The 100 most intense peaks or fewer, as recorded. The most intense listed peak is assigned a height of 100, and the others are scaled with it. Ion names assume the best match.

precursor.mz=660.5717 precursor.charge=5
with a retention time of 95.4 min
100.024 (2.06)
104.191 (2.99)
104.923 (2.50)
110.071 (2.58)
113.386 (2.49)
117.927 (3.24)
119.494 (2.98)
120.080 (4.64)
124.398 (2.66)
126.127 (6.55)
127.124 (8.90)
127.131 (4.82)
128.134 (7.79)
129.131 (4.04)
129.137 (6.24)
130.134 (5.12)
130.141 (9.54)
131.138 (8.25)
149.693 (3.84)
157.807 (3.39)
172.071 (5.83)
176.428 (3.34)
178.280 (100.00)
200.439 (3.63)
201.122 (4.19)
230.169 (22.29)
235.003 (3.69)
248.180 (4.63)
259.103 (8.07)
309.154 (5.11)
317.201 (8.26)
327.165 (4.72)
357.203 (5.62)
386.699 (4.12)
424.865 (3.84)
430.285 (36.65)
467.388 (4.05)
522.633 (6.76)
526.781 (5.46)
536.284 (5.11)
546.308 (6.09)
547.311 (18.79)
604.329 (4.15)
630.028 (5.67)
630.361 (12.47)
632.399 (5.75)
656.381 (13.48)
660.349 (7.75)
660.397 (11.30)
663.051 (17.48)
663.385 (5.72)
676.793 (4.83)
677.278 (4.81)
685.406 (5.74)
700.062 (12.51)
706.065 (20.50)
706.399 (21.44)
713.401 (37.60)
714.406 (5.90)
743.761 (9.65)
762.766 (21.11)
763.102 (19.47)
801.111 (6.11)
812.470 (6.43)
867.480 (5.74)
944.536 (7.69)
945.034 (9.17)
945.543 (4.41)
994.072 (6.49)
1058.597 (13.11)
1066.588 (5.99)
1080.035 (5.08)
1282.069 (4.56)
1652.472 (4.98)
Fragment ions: 1066.588 -> y7, 944.536 -> y12^2, 630.028 -> y12^3, 994.072 -> y13^2 +V, 663.051 -> y13^3, 1058.597 -> y14^2 +E, 706.065 -> y14^3, 743.761 -> y15^3 +I, 762.766 -> y16^3 +G, 317.201 -> b1 +[TMT6plex]-S, 430.285 -> b2 +L, 656.381 -> b4 +PE, 713.401 -> b5 +G, 812.470 -> b6 +V, 685.406 -> a5, 259.103 -> internal SNG, 230.169 -> cleaved tag, 126.127 -> reporter ion, 127.124 -> reporter ion, 127.131 -> reporter ion, 128.134 -> reporter ion, 129.131 -> reporter ion, 129.137 -> reporter ion, 130.134 -> reporter ion, 130.141 -> reporter ion, 131.138 -> reporter ion, 630.361 -> y12^3 isotope, 663.385 -> y13^3 isotope, 706.399 -> y14^3 isotope, 714.406 -> b5 isotope, 763.102 -> y16^3 isotope, 945.034 -> y12^2 isotope, 945.543 -> y12^2 2nd isotope
Matches:
#1 [TMT6plex]-SLPEGVSNGIEVYSTK[TMT6plex]ISC[Carbamidomethyl]K[TMT6plex]VTSR (good, 90%)
Modified residues: a TMT 6/10/11-plex tag on the N-terminus, a TMT 6/10/11-plex tag on K16, carbamidomethylation on C19 and a TMT 6/10/11-plex tag on K20
Formula: C135[13C]12H247N34[15N]3O45S
Calculated mass: 3297.8211 Da
Backbone bonds with an ion: 11 of 23
Protein match: Inter-alpha-trypsin inhibitor heavy chain H3 (ITIH3, A0A8P0SJ97)
Residues the ladder does not order: P3-E4, S7-N8, Y13-I17, S18-R24

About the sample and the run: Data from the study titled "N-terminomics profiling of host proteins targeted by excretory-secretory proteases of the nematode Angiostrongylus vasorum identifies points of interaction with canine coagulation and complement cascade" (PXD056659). Species in the dataset: Canis lupus familiaris and Angiostrongylus vasorum. Recorded for this sample: material: serum; health: healthy; tmt channels: Angiostrongylus vasorum ESP-treated and PBS control, 5 dogs each; extract: post-polymer N-terminal peptides (TAILS). The proteins had been digested by trypsin. Setup: Orbitrap Fusion Lumos, HCD.